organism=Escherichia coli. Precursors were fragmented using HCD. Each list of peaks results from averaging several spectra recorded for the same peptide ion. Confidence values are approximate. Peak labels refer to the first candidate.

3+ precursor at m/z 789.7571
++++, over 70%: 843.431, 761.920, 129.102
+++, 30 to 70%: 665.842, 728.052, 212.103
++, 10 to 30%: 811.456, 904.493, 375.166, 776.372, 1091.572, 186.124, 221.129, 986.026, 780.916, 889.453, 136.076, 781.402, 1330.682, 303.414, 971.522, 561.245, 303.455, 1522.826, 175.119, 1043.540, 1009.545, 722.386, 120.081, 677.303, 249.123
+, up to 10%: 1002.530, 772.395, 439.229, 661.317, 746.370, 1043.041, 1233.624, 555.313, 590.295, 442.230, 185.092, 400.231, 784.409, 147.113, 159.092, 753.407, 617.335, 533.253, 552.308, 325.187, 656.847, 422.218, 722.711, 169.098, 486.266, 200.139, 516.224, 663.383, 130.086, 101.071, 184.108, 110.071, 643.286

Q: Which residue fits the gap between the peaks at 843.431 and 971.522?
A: A difference of 128.091 is observed; it matches lysine (K), residue mass 128.095.

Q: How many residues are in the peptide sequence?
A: 20 amino acid residues.

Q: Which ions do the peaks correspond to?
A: 175.119 y1 | 617.335 y5 | 843.431 y7 | 422.218 y7^2 | 971.522 y8 | 486.266 y8^2 | 1522.826 y13 | 761.920 y13^2 | 904.493 y15^2 | 986.026 y16^2 | 1043.041 y17^2 | 1091.572 y18^2 | 728.052 y18^3 | 186.124 b2 | 746.370 b6 | 811.456 b14^2 | 753.407 y13-17^2 | 169.098 b2-17 | 184.108 PN-28 internal | 212.103 PN internal | 325.187 PNL internal | 375.166 PNY internal | 439.229 PNLN internal | 552.308 PNLNL internal | 561.245 PNYW internal | 136.076 immonium Y | 159.092 immonium W | 1043.540 y17^2 13C

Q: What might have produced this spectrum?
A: GKPNYWVPNLNLKPENNITR
Estimated confidence: 0.99
Competing matches: n/a